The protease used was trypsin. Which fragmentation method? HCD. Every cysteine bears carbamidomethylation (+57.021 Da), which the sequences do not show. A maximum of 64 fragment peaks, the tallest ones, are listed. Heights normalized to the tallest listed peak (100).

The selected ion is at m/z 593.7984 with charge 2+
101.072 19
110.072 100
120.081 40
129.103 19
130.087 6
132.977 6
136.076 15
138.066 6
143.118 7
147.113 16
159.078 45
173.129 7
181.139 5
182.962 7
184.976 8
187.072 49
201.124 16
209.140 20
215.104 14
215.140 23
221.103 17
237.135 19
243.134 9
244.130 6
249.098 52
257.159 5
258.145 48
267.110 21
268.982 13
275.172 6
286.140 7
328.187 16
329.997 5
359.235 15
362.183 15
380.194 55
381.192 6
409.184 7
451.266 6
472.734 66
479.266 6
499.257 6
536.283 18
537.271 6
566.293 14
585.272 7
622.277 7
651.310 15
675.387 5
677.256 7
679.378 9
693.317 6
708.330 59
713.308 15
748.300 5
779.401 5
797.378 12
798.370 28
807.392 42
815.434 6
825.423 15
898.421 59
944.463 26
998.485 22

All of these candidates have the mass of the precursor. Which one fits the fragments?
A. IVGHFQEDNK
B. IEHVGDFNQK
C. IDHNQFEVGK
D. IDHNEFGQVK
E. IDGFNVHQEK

Selected: B, IEHVGDFNQK.

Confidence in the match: 0.99
Peak identities:
101.07 imm(Q)
110.07 imm(H)
120.08 imm(F)
129.10 y1-H2O
130.09 y1-NH3
147.11 y1
209.14 int. HV-CO
215.14 a2
237.14 int. HV
243.13 b2
249.10 int. EH-H2O
257.16 y2-H2O
258.15 y2-NH3
267.11 int. EH
275.17 y2
362.18 b3-H2O
380.19 b3
409.18 int. HVGD
451.27 a4
472.73 y8++
479.27 b4
536.28 b5
651.31 b6
708.33 y6
798.37 b7
807.39 y7
944.46 y8